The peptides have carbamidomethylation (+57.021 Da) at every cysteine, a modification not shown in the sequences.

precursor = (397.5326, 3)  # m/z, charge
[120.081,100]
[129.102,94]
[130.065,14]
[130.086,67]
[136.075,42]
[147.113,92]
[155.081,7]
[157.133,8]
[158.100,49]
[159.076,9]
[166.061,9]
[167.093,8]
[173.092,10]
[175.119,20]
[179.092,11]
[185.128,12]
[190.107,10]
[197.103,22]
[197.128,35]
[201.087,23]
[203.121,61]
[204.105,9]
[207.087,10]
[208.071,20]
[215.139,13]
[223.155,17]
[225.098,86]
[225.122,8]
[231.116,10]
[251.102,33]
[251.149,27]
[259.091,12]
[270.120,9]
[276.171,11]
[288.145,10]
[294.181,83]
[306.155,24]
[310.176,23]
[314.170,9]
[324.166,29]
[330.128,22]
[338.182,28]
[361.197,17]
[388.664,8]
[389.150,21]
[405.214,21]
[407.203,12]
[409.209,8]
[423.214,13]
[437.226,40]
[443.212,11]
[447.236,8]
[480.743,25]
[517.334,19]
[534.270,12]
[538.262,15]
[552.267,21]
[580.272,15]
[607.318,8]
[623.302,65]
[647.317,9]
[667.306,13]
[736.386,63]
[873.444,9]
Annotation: 147.113 (y1) | 294.181 (y2) | 552.267 (y4) | 623.302 (y5) | 736.386 (y6) | 873.444 (y7) | 437.226 (y7++) | 480.743 (y8++) | 231.116 (b2) | 129.102 (y1-H2O) | 130.086 (y1-NH3) | 276.171 (y2-H2O) | 405.214 (y3-H2O) | 203.121 (a2) | 157.133 (int LA-CO) | 173.092 (int AE-CO) | 185.128 (int LA) | 197.103 (int SH-CO) | 201.087 (int AE) | 207.087 (int SH-H2O) | 223.155 (int HL-CO) | 225.098 (int SH) | 251.149 (int HL) | 259.091 (int EE) | 306.155 (int VSH-H2O) | 314.170 (int LAE) | 324.166 (int VSH) | 330.128 (int AEE) | 338.182 (int SHL) | 443.212 (int LAEE) | 120.081 (F immonium)
Peptide call: MVSHLAEEFK [firm, 99%]
PTMs: none; Elemental formula: C53H83N13O16S; Bonds covered: 7 of 9; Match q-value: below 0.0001

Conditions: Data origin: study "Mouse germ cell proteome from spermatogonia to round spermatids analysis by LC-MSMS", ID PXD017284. Organism(s): Mus musculus. Recorded for this sample: material: male germ cells; time: round spermatids; fraction: fraction 1. Proteolysis: trypsin. Spectra were acquired by HCD fragmentation; the instrument was Q Exactive HF.